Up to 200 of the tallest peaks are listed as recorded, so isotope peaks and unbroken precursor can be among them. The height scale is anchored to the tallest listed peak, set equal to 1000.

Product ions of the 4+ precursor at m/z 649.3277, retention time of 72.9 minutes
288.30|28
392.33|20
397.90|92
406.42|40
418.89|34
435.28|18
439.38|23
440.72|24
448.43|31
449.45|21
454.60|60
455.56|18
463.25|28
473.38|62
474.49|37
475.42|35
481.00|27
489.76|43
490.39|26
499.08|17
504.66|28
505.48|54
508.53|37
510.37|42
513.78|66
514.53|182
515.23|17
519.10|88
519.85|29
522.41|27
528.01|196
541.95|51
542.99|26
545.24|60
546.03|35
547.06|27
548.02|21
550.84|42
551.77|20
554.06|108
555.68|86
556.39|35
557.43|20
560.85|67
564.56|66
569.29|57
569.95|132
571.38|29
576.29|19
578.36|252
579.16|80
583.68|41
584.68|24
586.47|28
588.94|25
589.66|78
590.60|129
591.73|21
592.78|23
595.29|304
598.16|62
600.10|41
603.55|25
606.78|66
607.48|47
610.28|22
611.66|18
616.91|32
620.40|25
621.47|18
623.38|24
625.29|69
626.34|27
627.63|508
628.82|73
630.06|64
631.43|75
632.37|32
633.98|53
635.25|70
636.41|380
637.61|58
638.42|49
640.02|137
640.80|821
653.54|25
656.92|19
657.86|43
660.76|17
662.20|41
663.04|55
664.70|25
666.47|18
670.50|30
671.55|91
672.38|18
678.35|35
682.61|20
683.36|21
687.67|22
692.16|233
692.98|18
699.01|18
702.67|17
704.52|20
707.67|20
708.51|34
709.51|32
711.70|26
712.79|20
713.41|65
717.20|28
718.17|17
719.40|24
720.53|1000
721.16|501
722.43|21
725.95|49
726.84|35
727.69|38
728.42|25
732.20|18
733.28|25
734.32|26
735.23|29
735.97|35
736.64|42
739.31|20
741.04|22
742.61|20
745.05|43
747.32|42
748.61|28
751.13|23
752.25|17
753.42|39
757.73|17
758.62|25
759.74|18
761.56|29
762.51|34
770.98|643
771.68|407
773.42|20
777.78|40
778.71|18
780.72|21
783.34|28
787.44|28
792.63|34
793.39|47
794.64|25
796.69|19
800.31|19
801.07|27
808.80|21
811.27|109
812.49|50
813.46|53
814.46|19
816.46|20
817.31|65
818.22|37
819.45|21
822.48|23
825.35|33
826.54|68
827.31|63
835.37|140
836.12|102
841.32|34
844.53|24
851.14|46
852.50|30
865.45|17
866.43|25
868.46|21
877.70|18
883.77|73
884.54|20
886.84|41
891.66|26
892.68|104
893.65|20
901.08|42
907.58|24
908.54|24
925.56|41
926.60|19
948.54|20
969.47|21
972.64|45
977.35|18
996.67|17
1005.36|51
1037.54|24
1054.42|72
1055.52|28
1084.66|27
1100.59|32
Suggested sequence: LSHTWWNETGEFQALHALNALR
ID confidence: very high
Competing matches: none
Modified residues: none; Chemical formula: C118H172N34O33; Calculated monoisotopic mass: 2593.2826 Da; Precursor mass error: -0.4 ppm; Bonds covered: 8 of 21
Matched peaks:
* 397.90 = y7++
* 554.06 = y10++
* 627.63 = y11++
* 692.16 = y12++
* 720.53 = y13++
* 770.98 = y14++
* 514.53 = y14+++
* 892.68 = y16++
* 595.29 = y16+++
* 625.29 = b5+
* 811.27 = b6+
* 528.01 = b8++
* 578.36 = b9++
* 671.55 = b11++
* 835.37 = y15++ or b14-H2O++
* 626.34 = b5+ isotope

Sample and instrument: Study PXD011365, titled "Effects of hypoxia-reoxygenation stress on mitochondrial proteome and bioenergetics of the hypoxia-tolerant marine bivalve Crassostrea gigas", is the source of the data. The biological source of the sample is Magallana gigas. Recorded for this sample: material: gill mitochondria. The proteins had been digested by trypsin. The spectra were recorded with CID fragmentation. MS2 resolution: low (0.5 m/z tolerance).